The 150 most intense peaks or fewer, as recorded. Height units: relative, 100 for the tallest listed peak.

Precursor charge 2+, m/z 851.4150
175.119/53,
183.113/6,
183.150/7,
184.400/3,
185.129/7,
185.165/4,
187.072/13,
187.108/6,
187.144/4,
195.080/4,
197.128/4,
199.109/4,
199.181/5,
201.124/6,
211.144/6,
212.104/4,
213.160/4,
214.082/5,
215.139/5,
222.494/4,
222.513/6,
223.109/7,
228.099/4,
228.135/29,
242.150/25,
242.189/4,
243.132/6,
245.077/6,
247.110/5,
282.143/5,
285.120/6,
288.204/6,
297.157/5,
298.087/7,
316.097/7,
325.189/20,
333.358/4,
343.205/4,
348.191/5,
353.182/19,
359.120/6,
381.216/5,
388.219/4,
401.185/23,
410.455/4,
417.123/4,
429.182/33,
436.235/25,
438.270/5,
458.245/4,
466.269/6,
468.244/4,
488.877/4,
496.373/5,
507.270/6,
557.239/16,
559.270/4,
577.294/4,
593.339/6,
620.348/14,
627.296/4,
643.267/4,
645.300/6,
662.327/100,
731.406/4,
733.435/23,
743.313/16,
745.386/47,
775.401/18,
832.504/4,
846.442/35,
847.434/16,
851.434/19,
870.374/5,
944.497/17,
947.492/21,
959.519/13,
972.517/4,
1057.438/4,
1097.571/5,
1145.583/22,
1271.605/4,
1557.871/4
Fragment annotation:
- 348.191: y3+
- 577.294: y5+
- 745.386: y7+
- 846.442: y8+
- 959.519: y9+
- 1145.583: y10+
- 316.097: b3+
- 429.182: b4+
- 557.239: b5+
- 743.313: b6+
- 298.087: b3-H2O+
- 401.185: a4+
- 297.157: internal PAQ
Proposed peptide: C(pyrocam)TALQWLTPAQTSNK, 0.70
Precursor neutral mass: 1700.815 Da

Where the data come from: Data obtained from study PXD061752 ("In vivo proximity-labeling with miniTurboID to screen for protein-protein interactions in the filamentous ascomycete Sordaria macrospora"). The sample was taken from Sordaria macrospora. Conditions of this sample: material: mycelium, biotin affinity-enriched proteins; medium: Biomalt maize medium. The enzyme used for digestion was trypsin. Tandem mass spectra were obtained on Q Exactive HF. Note that fragments of known charge are reported as if singly charged.